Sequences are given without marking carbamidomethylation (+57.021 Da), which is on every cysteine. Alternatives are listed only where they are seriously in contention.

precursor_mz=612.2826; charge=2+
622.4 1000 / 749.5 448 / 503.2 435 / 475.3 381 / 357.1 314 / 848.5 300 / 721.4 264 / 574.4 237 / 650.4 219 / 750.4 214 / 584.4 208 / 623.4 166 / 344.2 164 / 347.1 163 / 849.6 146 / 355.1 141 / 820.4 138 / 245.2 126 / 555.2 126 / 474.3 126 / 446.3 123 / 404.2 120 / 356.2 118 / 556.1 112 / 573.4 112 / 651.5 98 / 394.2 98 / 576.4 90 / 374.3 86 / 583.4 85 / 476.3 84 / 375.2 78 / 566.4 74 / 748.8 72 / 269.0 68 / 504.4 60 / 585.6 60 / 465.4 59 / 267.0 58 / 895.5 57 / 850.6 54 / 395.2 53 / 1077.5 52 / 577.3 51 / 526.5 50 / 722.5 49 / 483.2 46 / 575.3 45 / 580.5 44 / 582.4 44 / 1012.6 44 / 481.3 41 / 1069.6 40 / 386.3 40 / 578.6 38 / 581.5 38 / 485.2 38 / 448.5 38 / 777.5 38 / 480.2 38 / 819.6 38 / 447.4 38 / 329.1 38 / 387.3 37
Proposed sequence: (-17.03)-QFDEVFAQEK (confidence 99%)
Modified residues: cyclisation to pyroglutamate on the N-terminus; Formula: C56H78N12O19; Theoretical neutral mass: 1222.5506 Da; Mass error: +0.0 ppm; Bonds covered: 7 of 9; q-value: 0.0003; Measured neutral mass: 1222.551 Da; Stretches of unproven order: Q1-F2, Q8-E9
Fragment ions: 357.1 = b3-NH3, 374.3 = b3, 404.2 = y3, 474.3 = y8-H2O²⁺, 475.3 = y4, 476.3 = y4 iso1, 483.2 = y8²⁺, 485.2 = b4-H2O, 503.2 = b4, 622.4 = y5, 623.4 = y5 iso1, 721.4 = y6, 722.5 = y6 iso1, 749.5 = b6, 750.4 = b6 iso1, 820.4 = b7, 1077.5 = b9

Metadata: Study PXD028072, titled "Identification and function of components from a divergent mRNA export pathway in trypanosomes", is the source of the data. The sample under study is from Trypanosoma cruzi Dm28c. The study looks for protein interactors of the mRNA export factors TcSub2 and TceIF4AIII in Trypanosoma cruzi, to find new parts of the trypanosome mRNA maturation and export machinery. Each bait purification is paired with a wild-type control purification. Sample conditions: strain: Dm28c; genotype: wild type. For digestion, trypsin was used. Note that the instrument was LTQ Orbitrap XL ETD. Fragment masses are of low resolution, good to about 0.5 m/z.